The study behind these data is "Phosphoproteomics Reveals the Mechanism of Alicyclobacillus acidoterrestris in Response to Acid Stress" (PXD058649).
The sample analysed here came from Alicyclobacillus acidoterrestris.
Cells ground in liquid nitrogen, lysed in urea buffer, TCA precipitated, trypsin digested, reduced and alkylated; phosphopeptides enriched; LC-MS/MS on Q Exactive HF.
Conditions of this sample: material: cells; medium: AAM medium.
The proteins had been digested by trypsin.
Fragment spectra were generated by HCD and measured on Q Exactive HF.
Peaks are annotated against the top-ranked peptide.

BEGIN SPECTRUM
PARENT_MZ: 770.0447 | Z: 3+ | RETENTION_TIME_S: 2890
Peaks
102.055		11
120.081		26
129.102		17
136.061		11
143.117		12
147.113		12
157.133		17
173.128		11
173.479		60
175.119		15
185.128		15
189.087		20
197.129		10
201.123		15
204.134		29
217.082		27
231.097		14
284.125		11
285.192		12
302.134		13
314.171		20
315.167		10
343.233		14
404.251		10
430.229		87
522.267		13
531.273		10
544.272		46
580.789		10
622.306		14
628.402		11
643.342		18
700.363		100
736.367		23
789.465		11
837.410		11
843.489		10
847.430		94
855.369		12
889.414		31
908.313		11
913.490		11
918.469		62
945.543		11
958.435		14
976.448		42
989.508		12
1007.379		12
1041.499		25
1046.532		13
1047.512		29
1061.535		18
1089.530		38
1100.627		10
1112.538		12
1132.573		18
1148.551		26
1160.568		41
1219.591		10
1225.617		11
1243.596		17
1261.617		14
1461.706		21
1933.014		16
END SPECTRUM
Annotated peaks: 147.113 [y1]; 204.134 [y2]; 430.229 [y4]; 544.272 [y5]; 643.342 [y6]; 700.363 [y7]; 847.430 [y8]; 918.469 [y9]; 1047.512 [y10]; 1148.551 [y11]; 1219.591 [y12]; 989.508 [y19²⁺]; 1046.532 [y20²⁺]; 217.082 [b2]; 889.414 [b8]; 976.448 [b9]; 1089.530 [b10]; 1160.568 [b11]; 580.789 [b11²⁺]; 1261.617 [b12]; 1461.706 [b14]; 129.102 [y1-H2O]; 315.167 [y3-H2O]; 958.435 [b9-H2O]; 1243.596 [b12-H2O]; 622.306 [b12-H2O²⁺]; 189.087 [a2]; 1061.535 [a10]; 1132.573 [a11]; 157.133 [int LA-CO]; 173.128 [int SL-CO]; 185.128 [int LA]; 201.123 [int SL]; 231.097 [int TE]; 284.125 [int PEG]; 302.134 [int ATE]; 102.055 [imm. E]; 120.081 [imm. F]
Proposed peptides:
1. SENPSRFASLATEAFGVNPEGK (confidence 99%)
Mods: none; Formula: C100H154N28O35; Monoisotopic mass: 2307.1131 Da; Backbone bonds with an ion: 15 of 21; From protein: Iron-containing alcohol dehydrogenase (K1I37_07155, T0D1F9); Location: 299-320; Neutral mass: 2307.112 Da; Residues the ladder does not order: S1-E2, P4-A8, P19-E20